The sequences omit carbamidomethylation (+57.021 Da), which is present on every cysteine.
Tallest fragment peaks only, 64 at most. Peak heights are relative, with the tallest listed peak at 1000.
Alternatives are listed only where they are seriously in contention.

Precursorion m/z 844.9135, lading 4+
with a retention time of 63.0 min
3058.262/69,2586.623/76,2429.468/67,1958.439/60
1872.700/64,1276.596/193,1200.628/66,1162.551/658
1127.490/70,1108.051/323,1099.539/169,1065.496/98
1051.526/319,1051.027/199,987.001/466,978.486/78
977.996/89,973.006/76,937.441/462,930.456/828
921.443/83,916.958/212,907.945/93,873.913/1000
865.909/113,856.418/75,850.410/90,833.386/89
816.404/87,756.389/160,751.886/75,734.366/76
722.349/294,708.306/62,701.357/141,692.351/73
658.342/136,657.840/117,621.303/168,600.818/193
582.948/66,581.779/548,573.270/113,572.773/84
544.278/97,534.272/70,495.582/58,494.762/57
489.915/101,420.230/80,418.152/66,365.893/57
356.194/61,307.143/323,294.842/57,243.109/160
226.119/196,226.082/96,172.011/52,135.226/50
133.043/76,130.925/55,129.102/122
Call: KYGRHNPYAINSTEDLLQNPQSQTSNICK (very strong)
Elemental formula: C143H226N44O49S; Precursor error: -0.5 ppm; Matched intensity: 83%; Bond coverage: 20 of 28; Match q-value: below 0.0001; Source protein: GATOR complex protein NPRL3 (LOC113496034, A0A7E5VRX3); Taxon: Trichoplusia ni; Neutral mass: 3375.625 Da
Peak annotations: [(873.913, "b15(2+)"), (930.456, "b16(2+)"), (1162.551, "y10"), (581.779, "y10(2+)"), (987.001, "b17(2+)"), (937.441, "y8"), (307.143, "y2"), (1108.051, "b19(2+)"), (1051.526, "b18(2+)+i"), (722.349, "y6"), (1051.027, "b18(2+)"), (226.119, "PQ internal"), (1276.596, "y11"), (600.818, "b10(2+)"), (1099.539, "b19-NH3(2+)"), (621.303, "y5"), (756.389, "b6"), (243.109, "QN internal"), (701.357, "b12(2+)"), (658.342, "b17(3+)"), (129.102, "y1-H2O"), (657.840, "b11(2+)"), (573.270, "y10-NH3(2+)"), (1065.496, "y9"), (544.278, "b9(2+)"), (850.410, "y7"), (977.996, "b17-H2O(2+)"), (833.386, "y7-NH3"), (816.404, "b14(2+)"), (572.773, "y10-H2O(2+)"), (921.443, "b16-H2O(2+)"), (420.230, "y3"), (978.486, "b17-NH3(2+)"), (133.043, "imm. C(cam)"), (751.886, "b13(2+)"), (692.351, "b12-H2O(2+)"), (534.272, "y4"), (1200.628, "b10"), (582.948, "b15(3+)"), (356.194, "LQN internal")]

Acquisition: The sample derives from Trichoplusia ni. Sample conditions: strain: High Five cells; material: purified recombinant human UBR4/KCMF1/CALM1 complex with copurified insect proteins; extract: HisTrap affinity and size-exclusion purification. Digestion: trypsin. Instrument and fragmentation method: Orbitrap Exploris 480, HCD.